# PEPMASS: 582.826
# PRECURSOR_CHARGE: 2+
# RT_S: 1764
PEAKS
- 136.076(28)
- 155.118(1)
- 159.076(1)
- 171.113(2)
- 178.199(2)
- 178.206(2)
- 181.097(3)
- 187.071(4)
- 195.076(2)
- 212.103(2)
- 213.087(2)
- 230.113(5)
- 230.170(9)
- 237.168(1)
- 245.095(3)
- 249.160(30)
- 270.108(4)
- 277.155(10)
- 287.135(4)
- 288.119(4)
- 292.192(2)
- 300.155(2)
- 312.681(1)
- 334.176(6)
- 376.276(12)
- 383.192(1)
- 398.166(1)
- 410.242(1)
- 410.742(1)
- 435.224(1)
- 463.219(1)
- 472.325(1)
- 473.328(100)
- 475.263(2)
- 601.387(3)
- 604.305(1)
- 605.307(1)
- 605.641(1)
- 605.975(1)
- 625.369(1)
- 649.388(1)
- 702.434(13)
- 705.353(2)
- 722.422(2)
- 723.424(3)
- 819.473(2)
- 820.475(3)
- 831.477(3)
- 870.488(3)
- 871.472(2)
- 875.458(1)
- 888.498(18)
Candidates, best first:
* YLGETQPK[TMT6plex], 99%
Modified residues: a TMT 6/10/11-plex tag on K8 | Elemental formula: C50[13C]4H86N11[15N]O16 | Theoretical neutral mass: 1163.6389 Da | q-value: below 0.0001 | From protein: Deoxynucleoside triphosphate triphosphohydrolase SAMHD1 (Samhd1, Q60710) | Taxon: Mus musculus | Precursor neutral mass: 1163.637 Da
Peak labels: 136.076 -> Imm-Y, 159.076 -> internal-GE-28, 171.113 -> internal-LG, 187.071 -> internal-GE, 212.103 -> internal-TQ-18, 230.113 -> internal-TQ, 230.170 -> tag ion, 249.160 -> a2, 270.108 -> internal-GET-18, 277.155 -> b2, 288.119 -> internal-GET, 300.155 -> internal-LGE, 334.176 -> b3, 376.276 -> y1, 435.224 -> a4, 463.219 -> b4, 473.328 -> y2, 601.387 -> y3, 702.434 -> y4, 831.477 -> y5, 870.488 -> y6-18, 871.472 -> y6-17, 888.498 -> y6

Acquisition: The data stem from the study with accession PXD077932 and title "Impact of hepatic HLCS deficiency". The sample under study is from Mus musculus. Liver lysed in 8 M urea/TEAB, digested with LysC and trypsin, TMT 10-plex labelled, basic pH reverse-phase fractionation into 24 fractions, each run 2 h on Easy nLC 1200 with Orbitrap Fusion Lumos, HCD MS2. Experimental condition: run type: fraction series; material: liver; genotype: Hlcs floxed; time: 24 h fasted; tmt mix: eGFP-injected control and iCre-injected Hlcs liver knockout; fraction: 23. The peptides come from proteins digested with trypsin. The fragmentation method was HCD, and the measurements were made on Orbitrap Fusion Lumos.